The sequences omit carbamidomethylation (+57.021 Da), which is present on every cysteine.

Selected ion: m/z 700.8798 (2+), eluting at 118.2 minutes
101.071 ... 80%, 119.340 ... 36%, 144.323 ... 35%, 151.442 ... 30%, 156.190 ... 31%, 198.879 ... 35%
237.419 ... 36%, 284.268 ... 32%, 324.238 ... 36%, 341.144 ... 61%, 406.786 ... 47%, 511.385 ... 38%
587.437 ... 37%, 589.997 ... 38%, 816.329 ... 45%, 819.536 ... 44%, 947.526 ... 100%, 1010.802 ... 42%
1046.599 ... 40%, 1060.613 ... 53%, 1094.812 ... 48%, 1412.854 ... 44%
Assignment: DPQIDQFLVVAR
How sure: 60%
Other contenders: something else - 40%
Observed mass: 1399.745 Da
Ions assigned:
101.071: Imm-Q
341.144: b3
947.526: y8
1060.613: y9

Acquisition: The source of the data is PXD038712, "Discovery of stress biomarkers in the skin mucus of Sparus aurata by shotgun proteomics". Taxonomy: Sparus aurata. Recorded for this sample: material: skin mucus; treatment: hypoxia. Digest: trypsin. The peptides were measured on Q Exactive.